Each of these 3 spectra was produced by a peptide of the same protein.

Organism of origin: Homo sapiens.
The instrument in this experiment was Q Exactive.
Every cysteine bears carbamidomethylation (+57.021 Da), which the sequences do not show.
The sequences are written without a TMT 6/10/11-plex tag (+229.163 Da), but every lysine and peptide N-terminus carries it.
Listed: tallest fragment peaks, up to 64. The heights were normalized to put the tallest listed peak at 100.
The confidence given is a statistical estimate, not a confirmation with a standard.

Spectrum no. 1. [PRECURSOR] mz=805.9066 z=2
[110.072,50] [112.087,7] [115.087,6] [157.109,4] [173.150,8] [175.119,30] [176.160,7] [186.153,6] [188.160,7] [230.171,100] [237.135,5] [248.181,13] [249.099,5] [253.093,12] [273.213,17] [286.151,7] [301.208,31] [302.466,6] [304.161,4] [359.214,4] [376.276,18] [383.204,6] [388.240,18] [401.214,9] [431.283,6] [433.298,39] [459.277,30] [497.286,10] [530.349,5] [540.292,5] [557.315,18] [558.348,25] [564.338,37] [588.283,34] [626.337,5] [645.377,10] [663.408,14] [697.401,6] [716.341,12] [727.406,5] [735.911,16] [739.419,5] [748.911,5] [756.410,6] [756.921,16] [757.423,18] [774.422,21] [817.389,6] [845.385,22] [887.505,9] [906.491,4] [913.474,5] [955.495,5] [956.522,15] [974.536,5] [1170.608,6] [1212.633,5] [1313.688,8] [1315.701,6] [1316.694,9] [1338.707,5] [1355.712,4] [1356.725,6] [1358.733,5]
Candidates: {"ASAVSELS[+79.9663]PRER": "99%"}
Peak assignments: 175.119 y1, 304.161 y2, 557.315 y4, 301.208 b1, 388.240 b2, 459.277 b3, 558.348 b4, 645.377 b5, 774.422 b6, 887.505 b7, 157.109 y1-18, 286.151 y2-18, 540.292 y4-17, 626.337 y5-98, 739.419 y6-98, 955.495 y8-98, 1212.633 y11-98, 756.410 b6-18, 956.522 b8-98, 273.213 a1, 431.283 a3, 530.349 a4, 756.921 prec-98^2, 383.204 int. PRE, 112.087 R-17 immonium, 230.171 tag ion, 757.423 prec-98^2 isotope

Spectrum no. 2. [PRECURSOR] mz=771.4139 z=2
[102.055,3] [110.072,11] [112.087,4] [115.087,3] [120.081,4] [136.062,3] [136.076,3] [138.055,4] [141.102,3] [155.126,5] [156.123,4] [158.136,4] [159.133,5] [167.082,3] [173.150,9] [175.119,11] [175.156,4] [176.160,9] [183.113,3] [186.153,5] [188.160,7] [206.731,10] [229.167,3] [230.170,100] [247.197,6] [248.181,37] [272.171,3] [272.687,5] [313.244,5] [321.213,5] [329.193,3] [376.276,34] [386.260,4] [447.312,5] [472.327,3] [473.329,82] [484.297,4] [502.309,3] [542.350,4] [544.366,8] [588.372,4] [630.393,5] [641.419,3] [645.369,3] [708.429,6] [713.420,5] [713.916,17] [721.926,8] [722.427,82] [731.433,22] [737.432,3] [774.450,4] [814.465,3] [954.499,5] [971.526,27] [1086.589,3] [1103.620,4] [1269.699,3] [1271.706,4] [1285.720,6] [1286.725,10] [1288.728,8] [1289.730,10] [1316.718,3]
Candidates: {"PFRGSQS[+79.9663]PK": "98%"}
Peak assignments: 376.276 y1, 473.329 y2, 630.393 b3, 774.450 b5, 542.350 y3-98, 814.465 y6-98, 971.526 b7-98, 722.427 prec-98^2, 112.087 R-17 immonium, 120.081 F immonium, 230.170 tag ion

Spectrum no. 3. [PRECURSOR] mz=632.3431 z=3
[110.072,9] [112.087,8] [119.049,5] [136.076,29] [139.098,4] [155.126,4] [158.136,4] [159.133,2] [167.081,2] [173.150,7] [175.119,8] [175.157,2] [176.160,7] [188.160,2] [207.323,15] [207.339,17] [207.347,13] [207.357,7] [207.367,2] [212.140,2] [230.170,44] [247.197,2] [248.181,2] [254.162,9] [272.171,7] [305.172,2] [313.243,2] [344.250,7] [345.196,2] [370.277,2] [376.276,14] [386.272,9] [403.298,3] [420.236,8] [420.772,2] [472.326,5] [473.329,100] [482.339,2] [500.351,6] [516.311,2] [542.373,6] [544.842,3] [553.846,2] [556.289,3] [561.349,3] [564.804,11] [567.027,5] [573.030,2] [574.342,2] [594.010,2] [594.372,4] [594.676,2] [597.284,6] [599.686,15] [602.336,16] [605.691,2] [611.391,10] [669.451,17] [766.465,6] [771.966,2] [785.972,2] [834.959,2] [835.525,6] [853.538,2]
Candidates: {"RRS[+79.9663]PRPS[+79.9663]PVPK": "99%"}
Peak assignments: 376.276 y1, 473.329 y2, 669.451 y4, 386.272 b1, 542.373 b2, 835.525 y6-98, 544.842 y8-98^2, 611.391 b3-98, 564.804 b7-98^2, 599.686 prec-98^3, 112.087 R-17 immonium, 230.170 tag ion

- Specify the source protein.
  Thyroid hormone receptor-associated protein 3 (THRAP3, Q9Y2W1).

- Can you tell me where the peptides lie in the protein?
  ASAVSELSPRER (236-247), RRSPRPSPVPK (262-272), PFRGSQSPK (402-410).

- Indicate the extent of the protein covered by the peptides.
  Coverage: 32 of 955 residues, 3%.